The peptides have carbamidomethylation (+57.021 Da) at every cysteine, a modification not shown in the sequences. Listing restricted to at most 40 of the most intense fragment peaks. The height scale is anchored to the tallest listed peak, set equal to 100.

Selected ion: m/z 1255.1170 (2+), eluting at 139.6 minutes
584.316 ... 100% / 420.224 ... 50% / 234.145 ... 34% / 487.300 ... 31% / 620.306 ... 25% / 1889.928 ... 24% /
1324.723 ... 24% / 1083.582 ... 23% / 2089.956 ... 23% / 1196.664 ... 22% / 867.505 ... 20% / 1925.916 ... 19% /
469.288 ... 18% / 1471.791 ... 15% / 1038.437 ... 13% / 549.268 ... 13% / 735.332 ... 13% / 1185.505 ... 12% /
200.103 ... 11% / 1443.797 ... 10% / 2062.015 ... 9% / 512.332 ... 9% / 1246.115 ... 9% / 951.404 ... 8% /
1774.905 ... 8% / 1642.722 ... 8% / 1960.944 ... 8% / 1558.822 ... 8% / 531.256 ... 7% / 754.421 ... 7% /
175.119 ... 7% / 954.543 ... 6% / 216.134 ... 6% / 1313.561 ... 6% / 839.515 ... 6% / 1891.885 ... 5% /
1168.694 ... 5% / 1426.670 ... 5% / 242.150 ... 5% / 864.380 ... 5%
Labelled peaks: 200.103 = b2; 216.134 = y2-H2O; 234.145 = y2; 242.150 = internal QI; 420.224 = y3; 469.288 = b4; 531.256 = y4-H2O; 549.268 = y4; 584.316 = b5; 620.306 = y5; 735.332 = y6; 754.421 = b7; 839.515 = a8; 864.380 = y7; 867.505 = b8; 951.404 = y8; 954.543 = b9; 1038.437 = y9; 1083.582 = b10; 1185.505 = y10; 1196.664 = b11; 1246.115 = parent-H2O(2+); 1313.561 = y11; 1324.723 = b12; 1443.797 = a13; 1471.791 = b13; 1558.822 = b14; 1642.722 = y14; 1774.905 = b16; 1889.928 = b17; 1925.916 = y17
Top hit: AQIRN[Deamidated]GLISEIQFSSEDAEWSK
How sure: confident
Modified residues: deamidation on N5 | Calculated monoisotopic mass: 2508.2132 Da | Bond coverage: 17 of 21 | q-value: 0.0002 | Observed mass: 2508.219 Da | Residues whose order the peaks leave open: A1-Q2, I3-R4, G6-L7, S21-K22

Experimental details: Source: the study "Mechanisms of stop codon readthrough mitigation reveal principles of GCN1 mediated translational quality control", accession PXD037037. Species in the dataset: Caenorhabditis elegans and Homo sapiens. Proteins were proteolysed with trypsin. Peptides were fragmented with HCD and the spectra were recorded on Q Exactive HF.